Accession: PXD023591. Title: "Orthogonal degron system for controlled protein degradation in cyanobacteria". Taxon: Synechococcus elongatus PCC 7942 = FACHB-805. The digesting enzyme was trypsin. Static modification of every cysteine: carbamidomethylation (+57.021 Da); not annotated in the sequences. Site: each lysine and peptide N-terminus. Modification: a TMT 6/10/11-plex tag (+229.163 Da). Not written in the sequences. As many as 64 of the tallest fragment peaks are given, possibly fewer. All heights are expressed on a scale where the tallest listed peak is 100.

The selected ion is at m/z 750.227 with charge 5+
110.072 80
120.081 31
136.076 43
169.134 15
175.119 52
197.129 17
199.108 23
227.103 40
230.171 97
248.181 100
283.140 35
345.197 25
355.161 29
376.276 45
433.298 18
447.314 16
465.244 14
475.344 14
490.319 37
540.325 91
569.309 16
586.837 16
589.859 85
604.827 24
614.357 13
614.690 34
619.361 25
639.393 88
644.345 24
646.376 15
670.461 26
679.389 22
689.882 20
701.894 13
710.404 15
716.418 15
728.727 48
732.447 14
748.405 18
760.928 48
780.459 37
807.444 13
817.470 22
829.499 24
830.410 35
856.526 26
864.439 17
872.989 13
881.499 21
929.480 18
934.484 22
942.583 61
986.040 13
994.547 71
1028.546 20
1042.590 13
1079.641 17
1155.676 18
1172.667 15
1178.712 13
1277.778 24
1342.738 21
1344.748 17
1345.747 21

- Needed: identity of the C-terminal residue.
  Lysine (K).

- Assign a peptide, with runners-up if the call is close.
    QASISILHVVPGQISPEQLTQKWEEGGK (firm)

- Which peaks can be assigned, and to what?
  376.276: y1 | 433.298: y2 | 490.319: y3 | 619.361: y4 | 748.405: y5 | 934.484: y6 | 646.376: y7++ | 710.404: y8++ | 760.928: y9++ | 817.470: y10++ | 881.499: y11++ | 994.547: y13++ | 716.418: b5 | 829.499: b6 | 942.583: b7 | 1079.641: b8 | 540.325: b8++ | 1178.712: b9 | 589.859: b9++ | 1277.778: b10 | 639.393: b10++ | 780.459: b13++ | 701.894: y8-NH3++ | 872.989: y11-NH3++ | 986.040: y13-NH3++ | 169.134: int VP-CO | 197.129: int VP | 199.108: int PE-CO | 227.103: int PE | 283.140: int PGQ | 355.161: int PEQ | 110.072: immonium H | 230.171: intact tag

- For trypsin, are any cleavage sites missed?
  1 left uncut: after K22.

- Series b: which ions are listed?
  b5, b6, b7, b8, b9, b10 and b13.

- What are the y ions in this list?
  y1, y2, y3, y4, y5, y6, y7, y8, y9, y10, y11 and y13.